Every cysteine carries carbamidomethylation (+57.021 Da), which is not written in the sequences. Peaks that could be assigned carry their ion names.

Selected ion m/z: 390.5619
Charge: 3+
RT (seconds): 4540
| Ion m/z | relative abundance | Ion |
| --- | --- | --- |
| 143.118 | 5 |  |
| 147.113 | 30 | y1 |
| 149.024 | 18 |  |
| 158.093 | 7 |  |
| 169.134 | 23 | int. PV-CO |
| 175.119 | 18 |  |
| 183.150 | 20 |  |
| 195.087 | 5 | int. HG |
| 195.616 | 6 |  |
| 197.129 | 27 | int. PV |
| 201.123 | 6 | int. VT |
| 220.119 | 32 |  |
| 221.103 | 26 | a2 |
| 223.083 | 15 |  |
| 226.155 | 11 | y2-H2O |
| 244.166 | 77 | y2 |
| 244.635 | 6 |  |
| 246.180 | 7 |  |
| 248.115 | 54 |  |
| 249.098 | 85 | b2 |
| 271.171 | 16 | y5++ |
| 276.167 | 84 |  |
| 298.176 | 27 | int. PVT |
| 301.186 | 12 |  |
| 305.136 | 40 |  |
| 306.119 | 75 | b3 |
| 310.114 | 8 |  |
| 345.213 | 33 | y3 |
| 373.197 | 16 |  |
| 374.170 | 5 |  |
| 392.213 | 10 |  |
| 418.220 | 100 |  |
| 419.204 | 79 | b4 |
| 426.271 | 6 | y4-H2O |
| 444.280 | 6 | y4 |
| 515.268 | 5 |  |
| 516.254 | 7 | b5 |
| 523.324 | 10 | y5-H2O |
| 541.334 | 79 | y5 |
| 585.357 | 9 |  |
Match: [Gln->pyro-Glu]-QHGIPIPVTPK (99%)
Modifications: cyclisation to pyroglutamate on the N-terminus
Formula: C55H88N14O14
Mass error: +2.9 ppm
Explained intensity: 57%
Backbone bonds with an ion: 9 of 10
Organism: Rattus norvegicus
Residues whose order the peaks leave open: Q1-H2

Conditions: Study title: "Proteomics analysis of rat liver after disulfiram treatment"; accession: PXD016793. Source species: Rattus norvegicus. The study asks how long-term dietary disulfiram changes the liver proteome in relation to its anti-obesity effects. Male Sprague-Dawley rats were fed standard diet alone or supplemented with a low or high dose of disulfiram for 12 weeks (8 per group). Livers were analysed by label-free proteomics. The digesting enzyme was trypsin. Instrument used: Q Exactive. Fragmentation used: HCD.